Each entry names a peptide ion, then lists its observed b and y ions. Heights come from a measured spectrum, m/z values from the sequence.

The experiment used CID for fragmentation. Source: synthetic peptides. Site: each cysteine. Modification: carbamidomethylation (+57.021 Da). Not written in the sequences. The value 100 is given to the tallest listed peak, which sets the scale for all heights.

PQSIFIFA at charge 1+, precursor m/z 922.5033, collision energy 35
mz: 313.151, int: 8 "b3"
mz: 426.235, int: 14 "b4"
mz: 573.303, int: 38 "b5"
mz: 610.360, int: 4 "y5"
mz: 686.387, int: 100 "b6"
mz: 833.456, int: 41 "b7"

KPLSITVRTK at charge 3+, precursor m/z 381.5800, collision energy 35
mz: 213.639, int: 2 "b4 2+"
mz: 252.169, int: 2 "y4 2+"
mz: 302.692, int: 12 "y5 2+"
mz: 320.705, int: 2 "b6 2+"
mz: 339.239, int: 8 "b3"
mz: 359.235, int: 2 "y6 2+"
mz: 370.239, int: 18 "b7 2+"
mz: 402.751, int: 5 "y7 2+"
mz: 404.262, int: 4 "y3"
mz: 426.271, int: 3 "b4"
mz: 448.290, int: 2 "b8 2+"
mz: 459.293, int: 8 "y8 2+"
mz: 498.814, int: 21 "b9 2+"
mz: 503.330, int: 10 "y4"
mz: 507.819, int: 100 "y9 2+"
mz: 539.355, int: 4 "b5"
mz: 604.378, int: 13 "y5"
mz: 717.462, int: 1 "y6"
mz: 804.494, int: 7 "y7"

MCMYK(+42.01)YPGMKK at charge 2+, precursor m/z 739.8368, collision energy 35
mz: 275.208, int: 11 "y2"
mz: 292.078, int: 30 "b2"
mz: 406.248, int: 3 "y3"
mz: 423.119, int: 24 "b3"
mz: 447.249, int: 3 "y7 2+"
mz: 463.270, int: 7 "y4"
mz: 528.781, int: 2 "y8 2+"
mz: 560.323, int: 100 "y5"
mz: 586.182, int: 11 "b4"
mz: 594.301, int: 23 "y9 2+"
mz: 602.737, int: 1 "b9 2+"
mz: 666.784, int: 5 "b10 2+"
mz: 674.317, int: 53 "y10 2+"
mz: 723.386, int: 86 "y6"
mz: 756.288, int: 14 "b5"
mz: 893.491, int: 64 "y7"
mz: 919.351, int: 41 "b6"
mz: 1016.404, int: 3 "b7"
mz: 1056.555, int: 81 "y8"
mz: 1073.425, int: 3 "b8"
mz: 1187.595, int: 84 "y9"
mz: 1204.466, int: 17 "b9"
mz: 1332.561, int: 11 "b10"
mz: 1347.626, int: 5 "y10"

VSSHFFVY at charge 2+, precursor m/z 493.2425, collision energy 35
mz: 182.081, int: 47 "y1"
mz: 281.150, int: 10 "y2"
mz: 353.171, int: 1 "b6 2+"
mz: 356.676, int: 1 "y5 2+"
mz: 402.706, int: 12 "b7 2+"
mz: 411.199, int: 4 "b4"
mz: 558.267, int: 2 "b5"
mz: 575.286, int: 1 "y4"
mz: 705.336, int: 20 "b6"
mz: 799.377, int: 3 "y6"
mz: 804.404, int: 100 "b7"
mz: 886.409, int: 2 "y7"

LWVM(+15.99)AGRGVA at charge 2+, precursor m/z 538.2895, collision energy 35
mz: 189.123, int: 1 "y2"
mz: 246.145, int: 1 "y3"
mz: 300.171, int: 17 "b2"
mz: 339.174, int: 1 "y7 2+"
mz: 388.708, int: 10 "y8 2+"
mz: 399.239, int: 7 "b3"
mz: 402.246, int: 2 "y4"
mz: 415.721, int: 6 "b7 2+"
mz: 444.231, int: 18 "b8 2+"
mz: 459.267, int: 7 "y5"
mz: 481.747, int: 9 "y9 2+"
mz: 493.766, int: 100 "b9 2+"
mz: 530.305, int: 17 "y6"
mz: 546.274, int: 1 "b4"
mz: 617.312, int: 4 "b5"
mz: 674.333, int: 2 "b6"
mz: 677.340, int: 14 "y7"
mz: 776.408, int: 30 "y8"
mz: 830.434, int: 5 "b7"
mz: 887.456, int: 8 "b8"
mz: 962.488, int: 1 "y9"

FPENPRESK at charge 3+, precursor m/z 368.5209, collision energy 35
mz: 234.145, int: 5 "y2"
mz: 245.128, int: 2 "b2"
mz: 430.217, int: 21 "y7 2+"
mz: 435.709, int: 12 "b7 2+"
mz: 478.743, int: 100 "y8 2+"
mz: 488.214, int: 3 "b4"

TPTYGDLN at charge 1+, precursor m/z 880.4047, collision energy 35
mz: 300.155, int: 3 "b3"
mz: 418.193, int: 3 "y4"
mz: 463.219, int: 17 "b4"
mz: 520.240, int: 7 "b5"
mz: 581.257, int: 37 "y5"
mz: 635.267, int: 64 "b6"
mz: 682.304, int: 27 "y6"
mz: 748.351, int: 100 "b7"
mz: 779.357, int: 10 "y7"

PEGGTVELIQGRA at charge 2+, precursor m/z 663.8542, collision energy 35
mz: 227.103, int: 17 "b2"
mz: 246.156, int: 2 "y2"
mz: 284.124, int: 9 "b3"
mz: 303.178, int: 21 "y3"
mz: 341.146, int: 7 "b4"
mz: 431.236, int: 57 "y4"
mz: 442.193, int: 8 "b5"
mz: 443.261, int: 2 "y8 2+"
mz: 541.262, int: 17 "b6"
mz: 544.320, int: 53 "y5"
mz: 615.328, int: 4 "y12 2+"
mz: 619.330, int: 61 "b12 2+"
mz: 657.404, int: 31 "y6"
mz: 670.304, int: 7 "b7"
mz: 783.388, int: 17 "b8"
mz: 786.447, int: 94 "y7"
mz: 885.515, int: 51 "y8"
mz: 896.472, int: 18 "b9"
mz: 986.563, int: 17 "y9"
mz: 1024.531, int: 14 "b10"
mz: 1043.584, int: 12 "y10"
mz: 1100.606, int: 100 "y11"
mz: 1229.648, int: 12 "y12"

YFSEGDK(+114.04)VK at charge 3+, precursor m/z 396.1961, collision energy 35
mz: 147.113, int: 13 "y1"
mz: 244.663, int: 7 "y3 2+"
mz: 246.181, int: 18 "y2"
mz: 302.177, int: 4 "y4 2+"
mz: 311.139, int: 36 "b2"
mz: 330.687, int: 9 "y5 2+"
mz: 438.725, int: 100 "y7 2+"
mz: 471.204, int: 5 "b7 2+"
mz: 488.319, int: 12 "y3"
mz: 512.259, int: 42 "y8 2+"
mz: 520.738, int: 2 "b8 2+"
mz: 527.214, int: 11 "b4"
mz: 584.235, int: 2 "b5"
mz: 603.346, int: 5 "y4"
mz: 660.367, int: 25 "y5"
mz: 699.262, int: 4 "b6"
mz: 789.410, int: 1 "y6"

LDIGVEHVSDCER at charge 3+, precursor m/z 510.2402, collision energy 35
mz: 229.118, int: 17 "b2"
mz: 342.202, int: 5 "b3"
mz: 383.163, int: 1 "y6 2+"
mz: 399.224, int: 1 "b4"
mz: 432.235, int: 1 "b8 2+"
mz: 451.693, int: 4 "y7 2+"
mz: 464.192, int: 3 "y3"
mz: 498.292, int: 5 "b5"
mz: 516.214, int: 7 "y8 2+"
mz: 565.748, int: 9 "y9 2+"
mz: 579.219, int: 2 "y4"
mz: 594.259, int: 57 "y10 2+"
mz: 650.801, int: 100 "y11 2+"
mz: 666.251, int: 6 "y5"
mz: 708.315, int: 20 "y12 2+"
mz: 765.320, int: 3 "y6"

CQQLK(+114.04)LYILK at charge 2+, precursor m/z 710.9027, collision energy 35
mz: 260.197, int: 26 "y2"
mz: 289.096, int: 34 "b2"
mz: 325.218, int: 4 "y5 2+"
mz: 373.281, int: 37 "y3"
mz: 386.692, int: 35 "b5 2+"
mz: 417.155, int: 29 "b3"
mz: 443.234, int: 14 "b6 2+"
mz: 446.287, int: 8 "y6 2+"
mz: 502.829, int: 12 "y7 2+"
mz: 524.766, int: 9 "b7 2+"
mz: 530.239, int: 37 "b4"
mz: 536.344, int: 73 "y4"
mz: 581.308, int: 68 "b8 2+"
mz: 630.887, int: 30 "y9 2+"
mz: 637.850, int: 37 "b9 2+"
mz: 649.428, int: 84 "y5"
mz: 772.377, int: 44 "b5"
mz: 885.461, int: 40 "b6"
mz: 891.566, int: 100 "y6"
mz: 1004.650, int: 45 "y7"
mz: 1048.524, int: 18 "b7"
mz: 1132.709, int: 51 "y8"
mz: 1161.609, int: 30 "b8"
mz: 1274.693, int: 25 "b9"

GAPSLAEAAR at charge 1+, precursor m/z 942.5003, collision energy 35
mz: 313.151, int: 4 "b4"
mz: 317.193, int: 80 "y3"
mz: 426.235, int: 13 "b5"
mz: 446.236, int: 14 "y4"
mz: 497.272, int: 25 "b6"
mz: 517.273, int: 22 "y5"
mz: 626.314, int: 30 "b7"
mz: 630.357, int: 34 "y6"
mz: 697.352, int: 53 "b8"
mz: 717.389, int: 14 "y7"
mz: 768.389, int: 42 "b9"
mz: 814.442, int: 100 "y8"
mz: 885.479, int: 17 "y9"

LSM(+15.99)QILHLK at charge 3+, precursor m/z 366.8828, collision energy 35
mz: 147.113, int: 1 "y1"
mz: 201.123, int: 6 "b2"
mz: 255.674, int: 1 "y4 2+"
mz: 260.197, int: 3 "y2"
mz: 312.216, int: 1 "y5 2+"
mz: 397.256, int: 8 "y3"
mz: 420.226, int: 2 "b7 2+"
mz: 449.763, int: 36 "y7 2+"
mz: 476.217, int: 5 "b4"
mz: 493.279, int: 100 "y8 2+"
mz: 510.340, int: 9 "y4"
mz: 589.301, int: 4 "b5"
mz: 623.424, int: 2 "y5"
mz: 751.482, int: 2 "y6"